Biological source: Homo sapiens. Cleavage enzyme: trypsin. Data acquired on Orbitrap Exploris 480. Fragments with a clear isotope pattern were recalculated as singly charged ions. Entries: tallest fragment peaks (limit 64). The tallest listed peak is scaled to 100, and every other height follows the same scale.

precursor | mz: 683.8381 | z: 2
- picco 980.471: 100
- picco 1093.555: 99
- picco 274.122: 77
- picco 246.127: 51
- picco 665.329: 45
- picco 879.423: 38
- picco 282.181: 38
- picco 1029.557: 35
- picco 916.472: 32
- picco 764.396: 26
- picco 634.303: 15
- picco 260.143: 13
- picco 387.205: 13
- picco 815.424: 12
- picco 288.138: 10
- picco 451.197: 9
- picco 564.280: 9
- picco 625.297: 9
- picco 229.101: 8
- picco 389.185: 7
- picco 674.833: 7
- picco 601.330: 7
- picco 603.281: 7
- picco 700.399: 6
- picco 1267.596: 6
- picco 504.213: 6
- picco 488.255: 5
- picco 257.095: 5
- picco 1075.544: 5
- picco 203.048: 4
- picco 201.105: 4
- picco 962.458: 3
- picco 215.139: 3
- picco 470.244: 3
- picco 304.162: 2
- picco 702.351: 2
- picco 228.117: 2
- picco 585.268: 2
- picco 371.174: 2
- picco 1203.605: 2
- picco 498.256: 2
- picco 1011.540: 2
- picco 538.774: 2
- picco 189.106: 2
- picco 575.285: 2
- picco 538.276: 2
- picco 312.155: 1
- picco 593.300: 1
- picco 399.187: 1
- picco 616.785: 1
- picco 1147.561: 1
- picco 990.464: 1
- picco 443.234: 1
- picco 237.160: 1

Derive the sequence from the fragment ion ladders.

Taking the precursor at m/z 683.8381 with its charge of 2+, we get a neutral mass of 1365.662 Da.

Beginning at water plus a proton (19.018), read the y ions from the C-terminus:
y2 304.162: +285.144 = perhaps E + R, or V + W (order unknown)
y3 451.197: +147.035 = M(+15.99)
y4 564.280: +113.083 = L/I
y5 665.329: +101.049 = T
y6 764.396: +99.067 = V
y7 879.423: +115.027 = D
y8 980.471: +101.048 = T
y9 1093.555: +113.084 = L/I
y? 1267.596: +174.041 = unidentified residues
Interval from the last y ion to the full peptide (MH+): 99.07 = V

b ions read from the N-terminal end; the starting point is a proton (1.007):
b2 274.122: +273.115 = perhaps C(+57.02) + L/I, or S + W (order unknown)
b3 387.205: +113.083 = L/I
b4 488.255: +101.050 = T
b5 603.281: +115.026 = D
b6 702.351: +99.070 = V
b8 916.472: +214.121 = perhaps L/I + T (order unknown)
Subtract the last b ion from the whole peptide (MH+, less water): 432.19 = unidentified residues

Partial sequence: V{174.041}LTDVTLM[Oxidation]{285.144}. Read L as L or I.

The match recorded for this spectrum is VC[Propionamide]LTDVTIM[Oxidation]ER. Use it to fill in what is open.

174.041 Da is C[Propionamide], whose residues add up to 174.046.
285.144 Da is ER, whose residues add up to 285.144.
Its calculated mass is 1365.663 Da, and the precursor gives 1365.662.

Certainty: 90%
Peak identities: 980.471 -> y8 | 1093.555 -> y9 | 274.122 -> b2 | 246.127 -> a2 | 665.329 -> y5 | 879.423 -> y7 | 1029.557 -> y9-CH4SO | 916.472 -> b8 | 764.396 -> y6 | 634.303 -> y10^2+ | 260.143 -> int(C[Propionamide]L-CO) | 387.205 -> b3 | 815.424 -> y7-CH4SO | 288.138 -> int(C[Propionamide]L) | 451.197 -> y3 | 564.280 -> y4 | 625.297 -> y10-H2O^2+ | 389.185 -> int(C[Propionamide]LT) | 674.833 -> p-H2O^2+ | 601.330 -> y5-CH4SO | 603.281 -> b5 | 700.399 -> y6-CH4SO | 1267.596 -> y10 | 504.213 -> int(C[Propionamide]LTD) | 488.255 -> b4 | 1075.544 -> y9-H2O | 962.458 -> y8-H2O | 215.139 -> int(LT) | 470.244 -> b4-H2O | 304.162 -> y2 | 702.351 -> b6 | 585.268 -> b5-H2O | 371.174 -> int(C[Propionamide]LT-H2O) | 1203.605 -> y10-CH4SO | 538.774 -> y9-H2O^2+ isotope | 575.285 -> a5 | 538.276 -> y9-H2O^2+